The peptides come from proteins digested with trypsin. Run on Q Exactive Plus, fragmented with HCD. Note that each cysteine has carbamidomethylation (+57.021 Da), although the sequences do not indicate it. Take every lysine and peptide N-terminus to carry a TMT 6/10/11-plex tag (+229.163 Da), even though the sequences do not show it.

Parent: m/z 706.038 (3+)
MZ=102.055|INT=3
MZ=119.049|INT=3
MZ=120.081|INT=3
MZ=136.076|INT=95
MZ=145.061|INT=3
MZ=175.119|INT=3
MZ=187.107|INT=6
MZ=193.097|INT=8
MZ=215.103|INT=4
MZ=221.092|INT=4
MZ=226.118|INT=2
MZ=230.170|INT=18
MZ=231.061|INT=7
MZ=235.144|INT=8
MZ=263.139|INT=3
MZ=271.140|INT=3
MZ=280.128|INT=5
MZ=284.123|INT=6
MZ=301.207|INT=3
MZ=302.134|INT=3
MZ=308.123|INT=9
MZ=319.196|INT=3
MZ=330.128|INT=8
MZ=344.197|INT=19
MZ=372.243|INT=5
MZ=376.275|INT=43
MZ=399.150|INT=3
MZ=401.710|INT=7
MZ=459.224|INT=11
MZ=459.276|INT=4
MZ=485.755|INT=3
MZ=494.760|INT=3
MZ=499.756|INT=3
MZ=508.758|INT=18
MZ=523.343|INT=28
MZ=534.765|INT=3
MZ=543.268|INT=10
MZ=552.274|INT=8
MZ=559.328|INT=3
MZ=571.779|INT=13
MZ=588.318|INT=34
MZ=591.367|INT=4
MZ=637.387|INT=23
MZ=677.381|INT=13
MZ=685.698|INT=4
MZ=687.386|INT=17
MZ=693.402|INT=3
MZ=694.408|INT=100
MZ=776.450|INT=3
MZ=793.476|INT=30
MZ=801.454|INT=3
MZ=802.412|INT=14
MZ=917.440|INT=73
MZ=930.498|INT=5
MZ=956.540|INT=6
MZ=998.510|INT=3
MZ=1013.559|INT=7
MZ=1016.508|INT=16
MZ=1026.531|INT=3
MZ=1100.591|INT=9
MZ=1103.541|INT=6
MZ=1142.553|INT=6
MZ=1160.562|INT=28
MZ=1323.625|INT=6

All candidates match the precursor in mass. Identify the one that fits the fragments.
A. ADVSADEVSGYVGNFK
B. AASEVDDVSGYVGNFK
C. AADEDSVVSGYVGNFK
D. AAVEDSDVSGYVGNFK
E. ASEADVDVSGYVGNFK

B, i.e. AASEVDDVSGYVGNFK. In terms of matched b and y ions, the counts are 15 for A, 20 for B, 16 for C, 17 for D and 17 for E.

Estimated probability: 0.99
Peak assignments: y1 (376.275), y2 (523.343), y3 (637.387), y3^2 (319.196), y4 (694.408), y5 (793.476), y6 (956.540), y7 (1013.559), y8 (1100.591), b1 (301.207), b2 (372.243), b3 (459.276), b4 (588.318), b5 (687.386), b6 (802.412), b7 (917.440), b8 (1016.508), b9 (1103.541), b10 (1160.562), b11 (1323.625), y4-NH3 (677.381), y5-NH3 (776.450), b10-H2O (1142.553), int SG (145.061), int VS (187.107), int GY-CO (193.097), int VD (215.103), int GY (221.092), int DD (231.061), int YV-CO (235.144), int YV (263.139), int VGN (271.140), int DVS-H2O (284.123), int DVS (302.134), int SGY (308.123), int VDD (330.128), immonium E (102.055), immonium F (120.081), immonium Y (136.076), cleaved tag (230.170)